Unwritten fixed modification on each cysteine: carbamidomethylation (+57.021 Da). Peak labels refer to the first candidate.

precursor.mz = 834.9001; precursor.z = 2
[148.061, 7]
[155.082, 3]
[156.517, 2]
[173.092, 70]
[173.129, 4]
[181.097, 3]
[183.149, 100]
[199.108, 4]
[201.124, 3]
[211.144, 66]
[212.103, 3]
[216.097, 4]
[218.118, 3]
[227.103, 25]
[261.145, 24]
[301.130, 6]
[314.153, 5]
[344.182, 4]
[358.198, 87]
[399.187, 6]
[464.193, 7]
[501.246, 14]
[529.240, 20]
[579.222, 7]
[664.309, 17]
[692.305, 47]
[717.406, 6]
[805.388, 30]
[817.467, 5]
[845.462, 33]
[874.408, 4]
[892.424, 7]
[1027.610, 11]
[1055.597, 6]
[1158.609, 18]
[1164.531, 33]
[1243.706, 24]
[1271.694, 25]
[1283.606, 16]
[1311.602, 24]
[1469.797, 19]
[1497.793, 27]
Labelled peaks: y1 +E = 148.06, y2 +I = 261.15, y3 +P = 358.20, b4 = 529.24, b5 +Y = 692.31, b6 +I = 805.39, b7 +S = 892.42, b10 +SQG = 1164.53, b11 +F = 1311.60, b7-H2O = 874.41, a2 = 201.12, a4 = 501.25, a5 = 664.31, a11 = 1283.61, int. YHY = 464.19, int. DYHY = 579.22
Assignment: IDYHYISSQGFPIE
Chance of being right: 99%
Elemental formula: C78H109N17O24
Calculated monoisotopic mass: 1667.7831 Da
Precursor mass error: +1.5 ppm
Cleavages seen: 8 of 13
Organism: Mus musculus
Order taken from the database: I1-H4, S8-G10

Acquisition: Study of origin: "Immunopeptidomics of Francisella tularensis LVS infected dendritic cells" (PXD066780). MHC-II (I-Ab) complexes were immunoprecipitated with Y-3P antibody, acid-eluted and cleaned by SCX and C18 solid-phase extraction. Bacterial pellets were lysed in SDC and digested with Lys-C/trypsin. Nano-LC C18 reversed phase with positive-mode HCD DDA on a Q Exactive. Data were acquired on peptides that had not been treated with a protease. These spectra were measured on Q Exactive.